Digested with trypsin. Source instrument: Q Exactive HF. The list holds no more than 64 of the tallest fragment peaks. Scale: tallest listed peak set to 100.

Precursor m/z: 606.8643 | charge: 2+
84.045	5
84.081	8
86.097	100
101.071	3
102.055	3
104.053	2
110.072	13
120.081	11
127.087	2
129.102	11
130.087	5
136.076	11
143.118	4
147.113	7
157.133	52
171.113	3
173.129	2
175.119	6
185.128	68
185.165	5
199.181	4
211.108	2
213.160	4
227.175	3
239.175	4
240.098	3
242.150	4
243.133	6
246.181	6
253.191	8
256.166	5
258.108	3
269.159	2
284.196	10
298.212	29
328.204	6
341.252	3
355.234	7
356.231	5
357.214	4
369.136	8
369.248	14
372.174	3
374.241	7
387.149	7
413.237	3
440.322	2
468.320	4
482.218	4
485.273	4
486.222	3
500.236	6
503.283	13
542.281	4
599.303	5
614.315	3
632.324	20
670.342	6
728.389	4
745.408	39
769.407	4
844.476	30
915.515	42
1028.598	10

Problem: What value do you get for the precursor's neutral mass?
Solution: Taking the proton mass 1.00728 off the m/z and then multiplying by 2 gives 1211.714 Da.

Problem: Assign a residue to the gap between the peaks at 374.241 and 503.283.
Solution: The residue matching the gap of 129.042 is glutamate (E), residue mass 129.043.

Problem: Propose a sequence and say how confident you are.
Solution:
- ALIAVIEEQVK (confidence 99%)

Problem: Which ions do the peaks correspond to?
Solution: 84.045 [Imm-E-H2O]; 84.081 [Imm-K-NH3]; 86.097 [Imm-L/I]; 101.071 [Imm-Q]; 102.055 [Imm-E]; 129.102 [y1-H2O]; 130.087 [y1-NH3]; 143.118 [int. AV-CO]; 147.113 [y1]; 157.133 [a2]; 171.113 [int. AV]; 185.128 [b2]; 185.165 [int. VI-CO]; 199.181 [int. LI-CO]; 213.160 [int. VI]; 227.175 [int. LI]; 240.098 [int. EQ-H2O]; 243.133 [int. IE]; 246.181 [y2]; 258.108 [int. EQ]; 284.196 [int. IAV]; 298.212 [b3]; 341.252 [a4]; 356.231 [y3-H2O]; 357.214 [y3-NH3]; 369.248 [b4]; 372.174 [int. IEE]; 374.241 [y3]; 387.149 [int. EEQ]; 413.237 [int. AVIE]; 440.322 [a5]; 468.320 [b5]; 485.273 [y4-H2O]; 486.222 [int. EEQV]; 500.236 [int. IEEQ]; 503.283 [y4]; 614.315 [y5-H2O]; 632.324 [y5]; 728.389 [y6-NH3]; 745.408 [y6]; 844.476 [y7]; 915.515 [y8]; 1028.598 [y9]

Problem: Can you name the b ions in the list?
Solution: b2, b3, b4 and b5.

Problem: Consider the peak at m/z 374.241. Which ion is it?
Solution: Assignment for m/z 374.241: y3, i.e. the last 3 residues (QVK), charge 1+.

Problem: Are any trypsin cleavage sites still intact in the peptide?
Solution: No missed sites.